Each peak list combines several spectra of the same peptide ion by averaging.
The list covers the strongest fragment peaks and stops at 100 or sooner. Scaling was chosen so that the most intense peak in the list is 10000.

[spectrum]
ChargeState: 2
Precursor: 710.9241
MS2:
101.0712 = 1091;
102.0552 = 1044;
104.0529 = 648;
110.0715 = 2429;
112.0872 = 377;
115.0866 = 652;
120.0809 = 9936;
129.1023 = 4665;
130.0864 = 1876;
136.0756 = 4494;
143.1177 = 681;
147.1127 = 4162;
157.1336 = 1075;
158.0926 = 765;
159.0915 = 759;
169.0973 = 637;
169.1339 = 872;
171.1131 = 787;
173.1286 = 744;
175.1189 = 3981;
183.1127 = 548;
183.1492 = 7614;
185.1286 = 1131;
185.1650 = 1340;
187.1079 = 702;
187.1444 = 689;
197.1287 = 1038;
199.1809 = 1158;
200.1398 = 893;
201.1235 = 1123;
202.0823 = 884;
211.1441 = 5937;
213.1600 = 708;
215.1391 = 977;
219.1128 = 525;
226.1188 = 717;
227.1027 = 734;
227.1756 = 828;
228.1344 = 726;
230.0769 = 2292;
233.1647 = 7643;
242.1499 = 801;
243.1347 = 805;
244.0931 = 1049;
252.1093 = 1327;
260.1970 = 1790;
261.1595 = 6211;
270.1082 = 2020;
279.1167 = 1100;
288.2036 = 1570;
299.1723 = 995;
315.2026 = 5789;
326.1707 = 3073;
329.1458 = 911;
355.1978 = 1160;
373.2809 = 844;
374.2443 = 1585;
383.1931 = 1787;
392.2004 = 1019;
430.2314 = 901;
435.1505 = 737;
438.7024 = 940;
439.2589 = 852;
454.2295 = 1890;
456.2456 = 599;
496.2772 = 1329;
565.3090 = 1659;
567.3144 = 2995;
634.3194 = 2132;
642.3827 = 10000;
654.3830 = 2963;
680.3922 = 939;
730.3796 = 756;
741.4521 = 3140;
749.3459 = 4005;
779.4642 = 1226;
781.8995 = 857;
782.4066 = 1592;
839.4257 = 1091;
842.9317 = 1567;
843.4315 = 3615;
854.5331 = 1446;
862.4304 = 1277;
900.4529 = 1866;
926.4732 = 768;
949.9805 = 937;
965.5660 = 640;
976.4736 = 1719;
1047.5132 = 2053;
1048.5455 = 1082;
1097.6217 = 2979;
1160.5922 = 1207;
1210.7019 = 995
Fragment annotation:
  101.0712 imm Q
  129.1023 y1-H2O
  130.0864 y1-NH3
  147.1127 y1
  183.1492 a2
  211.1441 b2
  260.1970 y2
  270.1082 int(PGD)
  326.1707 int(PID)
  373.2809 y3
  383.1931 int(PGDI)
  439.2589 b4
  454.2295 int(PIDQ)
  456.2456 int(DQLV)
  496.2772 int(PGDII)
  567.3144 b5
  642.3827 y6
  654.3830 y12++
  680.3922 b6
  741.4521 y7
  779.4642 b7
  854.5331 y8
  965.5660 y9-NH3
  1097.6217 y10
  1210.7019 y11
Best match: IPIDQLVPGDIIK [99%]
Explained intensity: 38%
Backbone bonds with an ion: 10 of 12
Residues the ladder does not order: P8-D10

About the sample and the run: The material is from Escherichia coli. Method used for fragmentation: HCD.